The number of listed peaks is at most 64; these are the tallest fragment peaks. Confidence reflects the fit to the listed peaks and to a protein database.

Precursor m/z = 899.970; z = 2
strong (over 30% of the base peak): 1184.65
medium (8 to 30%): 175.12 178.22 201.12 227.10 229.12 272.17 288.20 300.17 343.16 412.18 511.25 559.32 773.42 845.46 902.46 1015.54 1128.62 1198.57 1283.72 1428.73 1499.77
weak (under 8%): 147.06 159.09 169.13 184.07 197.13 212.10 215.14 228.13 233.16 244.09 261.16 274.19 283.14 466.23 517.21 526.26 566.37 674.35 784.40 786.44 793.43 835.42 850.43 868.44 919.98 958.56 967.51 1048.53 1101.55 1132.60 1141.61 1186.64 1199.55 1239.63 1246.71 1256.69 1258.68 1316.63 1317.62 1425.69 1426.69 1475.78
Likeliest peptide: LWAGDQILEVN[Deamidated]GVDLR (0.99)
Mods: deamidation on N11 | Molecular formula: C80H127N21O26 | Calculated mass: 1797.9261 Da | Explained intensity: 30% | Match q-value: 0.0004 | From protein: InaD-like protein (PATJ, Q8NI35) | Precursor neutral mass: 1797.925 Da
Fragment ions:
m/z 1015.54: y9
m/z 1499.77: y14
m/z 288.20: y2
m/z 902.46: y8
m/z 559.32: y5
m/z 1428.73: y13
m/z 1128.62: y10
m/z 272.17: a2
m/z 300.17: b2
m/z 175.12: y1
m/z 773.42: y7
m/z 674.35: y6
m/z 1256.69: y11
m/z 159.09: imm. W
m/z 244.09: int(AGD)
m/z 784.40: b7

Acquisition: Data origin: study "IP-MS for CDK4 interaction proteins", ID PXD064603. The sample was obtained from Homo sapiens. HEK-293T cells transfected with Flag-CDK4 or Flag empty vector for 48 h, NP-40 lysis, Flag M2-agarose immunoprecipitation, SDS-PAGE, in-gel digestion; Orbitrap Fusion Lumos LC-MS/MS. The sample: strain: HEK-293T; material: cells; genotype: Flag empty vector; treatment: anti-Flag immunoprecipitation; time: 48 h after transfection; extract: Flag M2-agarose pull-down, SDS-PAGE. Digestion of the proteins employed trypsin. The spectra come from Orbitrap Fusion Lumos, and fragmentation was by HCD.